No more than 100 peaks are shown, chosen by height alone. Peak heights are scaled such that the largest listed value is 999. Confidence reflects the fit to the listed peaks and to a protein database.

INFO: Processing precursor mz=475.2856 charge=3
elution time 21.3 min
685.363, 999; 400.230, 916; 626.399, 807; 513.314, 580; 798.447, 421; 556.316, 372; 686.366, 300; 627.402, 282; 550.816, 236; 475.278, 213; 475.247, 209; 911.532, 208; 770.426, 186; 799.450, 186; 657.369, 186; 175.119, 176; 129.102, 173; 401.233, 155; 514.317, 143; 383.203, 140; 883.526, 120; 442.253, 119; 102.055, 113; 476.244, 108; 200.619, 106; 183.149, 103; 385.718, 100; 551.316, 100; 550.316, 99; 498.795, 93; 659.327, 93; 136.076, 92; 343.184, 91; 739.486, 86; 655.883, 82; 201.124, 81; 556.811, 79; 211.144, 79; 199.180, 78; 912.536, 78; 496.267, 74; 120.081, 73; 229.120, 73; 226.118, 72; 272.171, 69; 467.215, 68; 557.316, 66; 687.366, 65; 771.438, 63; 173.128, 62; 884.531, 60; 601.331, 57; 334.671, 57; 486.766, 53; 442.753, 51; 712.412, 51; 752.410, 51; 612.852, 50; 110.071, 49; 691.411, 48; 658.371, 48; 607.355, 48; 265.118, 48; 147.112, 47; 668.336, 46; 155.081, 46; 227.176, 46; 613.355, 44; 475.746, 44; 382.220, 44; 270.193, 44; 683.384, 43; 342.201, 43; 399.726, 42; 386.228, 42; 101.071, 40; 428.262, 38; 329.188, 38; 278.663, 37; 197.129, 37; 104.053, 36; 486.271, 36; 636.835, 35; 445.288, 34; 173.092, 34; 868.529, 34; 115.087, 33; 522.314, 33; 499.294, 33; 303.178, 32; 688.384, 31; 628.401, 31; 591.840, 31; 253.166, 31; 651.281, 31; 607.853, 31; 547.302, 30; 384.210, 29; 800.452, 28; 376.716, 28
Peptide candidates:
1. LRTGQEIILPQR [secure]
Chemical formula: C62H110N20O18
Monoisotopic mass: 1422.8307 Da
Backbone bonds with an ion: 10 of 11
Species: Akkermansia muciniphila
Stretches of unproven order: T3-G4
Fragment annotation: b6 (685.363) | y3 (400.230) | y5 (626.399) | y4 (513.314) | b7 (798.447) | b5 (556.316) | b6 iso1 (686.366) | y5 iso1 (627.402) | b8 (911.532) | b7 iso1 (799.450) | a6 (657.369) | y1 (175.119) | y3 iso1 (401.233) | y4 iso1 (514.317) | y3-17 (383.203) | imm. E (102.055) | y3^2+ (200.619) | int LP-28 (183.149) | y8^2+ (498.795) | b6^2+ (343.184) | y6 (739.486) | y11^2+ (655.883) | int LP (211.144) | int II-28 (199.180) | b8 iso1 (912.536) | int PQ (226.118) | b5 iso1 (557.316) | b6 iso2 (687.366) | b6-17^2+ (334.671) | a6 iso1 (658.371) | b6-17 (668.336) | int II (227.176) | y3-18 (382.220) | b2 (270.193) | b7^2+ (399.726) | imm. Q (101.071) | b4 (428.262) | b5^2+ (278.663) | y7 (868.529) | y8^2+ iso1 (499.294) | y2 (303.178) | y5 iso2 (628.401) | b2-17 (253.166) | b7 iso2 (800.452)

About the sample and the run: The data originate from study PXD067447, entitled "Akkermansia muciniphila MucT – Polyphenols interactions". The material is from Akkermansia muciniphila ATCC BAA-835. Recorded for this sample: strain: MucT (ATCC BAA-835); material: cells; medium: basal medium; treatment: vehicle control; time: 21 h. Proteolysis: trypsin. The spectra come from Orbitrap Exploris 480, and fragmentation was by HCD.